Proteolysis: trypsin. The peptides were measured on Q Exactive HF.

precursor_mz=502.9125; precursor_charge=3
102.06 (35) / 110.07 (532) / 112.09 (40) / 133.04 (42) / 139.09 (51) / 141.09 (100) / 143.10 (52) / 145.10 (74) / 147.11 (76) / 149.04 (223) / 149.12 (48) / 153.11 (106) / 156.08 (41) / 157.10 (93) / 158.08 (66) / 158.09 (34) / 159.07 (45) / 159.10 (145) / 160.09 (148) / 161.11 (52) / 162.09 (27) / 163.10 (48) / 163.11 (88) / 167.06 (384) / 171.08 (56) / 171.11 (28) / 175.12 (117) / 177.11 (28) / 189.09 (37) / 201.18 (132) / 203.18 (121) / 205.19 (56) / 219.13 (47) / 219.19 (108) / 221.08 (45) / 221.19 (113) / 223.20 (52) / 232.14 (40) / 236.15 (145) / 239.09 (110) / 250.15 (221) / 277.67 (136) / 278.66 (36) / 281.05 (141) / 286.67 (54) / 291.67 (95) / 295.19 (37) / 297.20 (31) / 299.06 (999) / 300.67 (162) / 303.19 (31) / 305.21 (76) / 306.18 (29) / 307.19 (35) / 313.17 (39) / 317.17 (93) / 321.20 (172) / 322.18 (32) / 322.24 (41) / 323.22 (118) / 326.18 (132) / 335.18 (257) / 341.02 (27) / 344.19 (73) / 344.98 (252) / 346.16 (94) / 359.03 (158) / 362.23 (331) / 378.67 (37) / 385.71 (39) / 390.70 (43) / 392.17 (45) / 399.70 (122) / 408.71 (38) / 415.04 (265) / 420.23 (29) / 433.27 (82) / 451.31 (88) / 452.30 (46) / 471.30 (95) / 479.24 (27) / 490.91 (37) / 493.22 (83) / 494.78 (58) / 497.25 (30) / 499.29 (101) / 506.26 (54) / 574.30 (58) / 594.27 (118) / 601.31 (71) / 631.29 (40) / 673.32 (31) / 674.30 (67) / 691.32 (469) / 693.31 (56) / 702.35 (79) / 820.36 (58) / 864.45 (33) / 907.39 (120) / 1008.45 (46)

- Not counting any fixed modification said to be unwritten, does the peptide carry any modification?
  Yes. Modification entry: an iTRAQ 8-plex tag on the N-terminus and carbamidomethylation on C9.

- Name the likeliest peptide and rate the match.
  (itraq8)-GHTSEPTTC(cam)GR
Reliability: 99%

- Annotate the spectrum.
  102.06 [immonium E], 110.07 [immonium H], 112.09 [immonium R-NH3], 133.04 [immonium C(cam)], 158.09 [y1-NH3], 175.12 [y1], 232.14 [y2], 250.15 [b2^2+], 291.67 [b3-H2O^2+], 300.67 [b3^2+], 305.21 [cleaved tag], 335.18 [b4-H2O^2+], 344.19 [b4^2+], 346.16 [y6^2+], 362.23 [b1], 392.17 [y3], 399.70 [b5-H2O^2+], 408.71 [b5^2+], 471.30 [a2], 493.22 [y4], 497.25 [precursor-NH3^3+], 499.29 [b2], 594.27 [y5], 673.32 [y6-H2O], 674.30 [y6-NH3], 691.32 [y6], 820.36 [y7], 907.39 [y8], 1008.45 [y9]

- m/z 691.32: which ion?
  The annotation at m/z 691.32 is y6, which stands for the last 6 residues (PTTCGR), charge 1+.